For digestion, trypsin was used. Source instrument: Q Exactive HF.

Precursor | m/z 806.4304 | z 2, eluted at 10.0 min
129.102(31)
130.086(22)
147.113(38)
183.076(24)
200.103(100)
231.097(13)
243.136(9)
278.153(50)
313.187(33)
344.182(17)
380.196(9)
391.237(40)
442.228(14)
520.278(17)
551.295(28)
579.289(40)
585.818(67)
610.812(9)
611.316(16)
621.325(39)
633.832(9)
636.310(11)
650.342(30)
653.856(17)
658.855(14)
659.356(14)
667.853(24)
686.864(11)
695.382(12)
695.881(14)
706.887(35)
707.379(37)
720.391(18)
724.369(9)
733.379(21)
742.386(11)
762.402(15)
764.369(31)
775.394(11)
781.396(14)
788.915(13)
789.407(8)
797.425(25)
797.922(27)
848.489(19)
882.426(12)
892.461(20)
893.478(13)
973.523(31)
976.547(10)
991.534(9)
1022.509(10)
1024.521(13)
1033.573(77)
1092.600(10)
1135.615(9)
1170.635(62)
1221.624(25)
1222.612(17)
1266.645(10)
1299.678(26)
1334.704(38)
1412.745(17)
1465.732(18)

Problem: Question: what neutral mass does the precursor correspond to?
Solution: With 1.00728 as the proton mass, (m/z − 1.00728) × 2 = 1610.846 Da.

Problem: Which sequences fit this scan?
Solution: AQLEHGQKVTELMK - near certain, 99%

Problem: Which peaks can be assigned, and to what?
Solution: 129.102: y1-H2O; 130.086: y1-NH3; 147.113: y1; 183.076: b2-NH3; 200.103: b2; 231.097: int TE; 243.136: int LE; 278.153: y2; 313.187: b3; 344.182: int TEL; 380.196: int LEH; 391.237: y3; 442.228: b4; 520.278: y4; 551.295: a5; 579.289: b5; 585.818: y10^2; 611.316: b11^2; 621.325: y5; 636.310: b6; 650.342: y11^2; 658.855: b12-H2O^2; 659.356: b12-H2O^2 13C; 667.853: b12^2; 706.887: y12^2; 720.391: y6; 724.369: b13-H2O^2; 733.379: b13^2; 762.402: y13-NH3^2; 764.369: b7; 797.425: precursor-H2O^2; 797.922: precursor-NH3^2; 848.489: y7; 892.461: b8; 973.523: b9-H2O; 976.547: y8; 991.534: b9; 1033.573: y9; 1170.635: y10; 1221.624: b11; 1299.678: y11; 1334.704: b12; 1412.745: y12; 1465.732: b13

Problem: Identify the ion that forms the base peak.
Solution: For m/z 200.103, the assignment is b2: the first 2 residues (AQ), charge 1+.

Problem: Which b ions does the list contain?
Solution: b2, b3, b4, b5, b6, b7, b8, b9, b11, b12 and b13.